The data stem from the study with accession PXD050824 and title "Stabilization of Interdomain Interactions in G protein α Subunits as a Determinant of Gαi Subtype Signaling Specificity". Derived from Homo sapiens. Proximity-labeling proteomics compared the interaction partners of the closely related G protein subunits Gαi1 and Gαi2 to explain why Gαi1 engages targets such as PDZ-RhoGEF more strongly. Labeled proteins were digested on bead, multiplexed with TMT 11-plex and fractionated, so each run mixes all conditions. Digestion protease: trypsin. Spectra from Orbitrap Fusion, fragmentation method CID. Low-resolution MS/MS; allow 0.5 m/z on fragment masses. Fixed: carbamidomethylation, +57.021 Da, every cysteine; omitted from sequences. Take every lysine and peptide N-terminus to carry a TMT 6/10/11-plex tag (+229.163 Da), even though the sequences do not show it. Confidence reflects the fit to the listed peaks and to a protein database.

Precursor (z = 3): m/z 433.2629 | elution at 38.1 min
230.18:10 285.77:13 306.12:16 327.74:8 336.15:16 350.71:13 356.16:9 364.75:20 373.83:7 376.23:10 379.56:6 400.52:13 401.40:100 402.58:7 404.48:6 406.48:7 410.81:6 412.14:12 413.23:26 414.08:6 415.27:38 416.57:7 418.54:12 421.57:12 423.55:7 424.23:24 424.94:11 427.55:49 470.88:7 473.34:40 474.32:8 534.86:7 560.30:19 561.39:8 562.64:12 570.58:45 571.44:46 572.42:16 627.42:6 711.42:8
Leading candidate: RGNNGPPK
Probability correct: 0.98
Competing matches: -
Modifications: only the fixed ones
Elemental formula: C50[13C]8H98N16[15N]2O15
Precursor error: +0.0 ppm
Bond coverage: 4 of 7
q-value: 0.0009
From protein: Protein PRRC2C (PRRC2C, Q9Y520)
Taxon: Homo sapiens
Neutral mass: 1296.767 Da
Order taken from the database: R1-N4
Marked peaks:
y1: 376.23
y2: 473.34
y3: 570.58
y3 2+: 285.77
y4: 627.42
b4 2+: 336.15
b5 2+: 364.75
b6 2+: 413.23
a2: 415.27
parent-H2O 3+: 427.55
y2 iso1: 474.32